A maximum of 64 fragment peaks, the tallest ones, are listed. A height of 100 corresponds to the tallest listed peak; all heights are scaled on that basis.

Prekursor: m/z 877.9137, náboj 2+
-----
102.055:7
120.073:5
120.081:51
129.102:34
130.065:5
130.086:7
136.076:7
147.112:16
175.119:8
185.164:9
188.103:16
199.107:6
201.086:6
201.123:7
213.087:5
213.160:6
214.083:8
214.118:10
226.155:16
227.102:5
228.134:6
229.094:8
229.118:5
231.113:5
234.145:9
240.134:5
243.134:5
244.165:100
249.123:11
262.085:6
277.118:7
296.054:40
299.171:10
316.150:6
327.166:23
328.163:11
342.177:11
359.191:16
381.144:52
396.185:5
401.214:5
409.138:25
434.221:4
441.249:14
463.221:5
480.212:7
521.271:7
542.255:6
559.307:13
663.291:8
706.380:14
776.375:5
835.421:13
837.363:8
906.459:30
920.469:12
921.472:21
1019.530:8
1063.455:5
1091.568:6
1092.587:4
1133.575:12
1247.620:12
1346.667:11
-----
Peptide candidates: {"SGC(+47.98)IVNNLAEFTVDPK": 0.85}
Formula: C74H119N19O28S | Theoretical neutral mass: 1753.8193 Da | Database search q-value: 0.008 | Species: Homo sapiens | Order not shown by the fragments: S1-C3, T12-V13
Annotation: 147.112 [y1]; 244.165 [y2]; 359.191 [y3]; 559.307 [y5]; 706.380 [y6]; 835.421 [y7]; 906.459 [y8]; 1019.530 [y9]; 1133.575 [y10]; 1247.620 [y11]; 296.054 [b3]; 409.138 [b4]; 129.102 [y1-H2O]; 130.086 [y1-NH3]; 226.155 [y2-H2O]; 381.144 [a4]; 185.164 [int. IV-CO]; 201.086 [int. AE]; 201.123 [int. TV]; 213.087 [int. DP]; 213.160 [int. IV]; 214.118 [int. VN]; 228.134 [int. NL]; 229.094 [int. NN]; 231.113 [int. FT-H2O]; 249.123 [int. FT]; 277.118 [int. EF]; 299.171 [int. NLA]; 316.150 [int. TVD]; 328.163 [int. VNN]; 342.177 [int. NNL]; 463.221 [int. FTVD]; 102.055 [Imm-E]; 120.081 [Imm-F]

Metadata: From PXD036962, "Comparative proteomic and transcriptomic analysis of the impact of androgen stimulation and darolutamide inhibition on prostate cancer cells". The sample was taken from Homo sapiens. Conditions of this sample: strain: VCaP; material: prostate cancer cell line. The digest was prepared with trypsin. Instrument = Q Exactive Plus; fragmentation = HCD.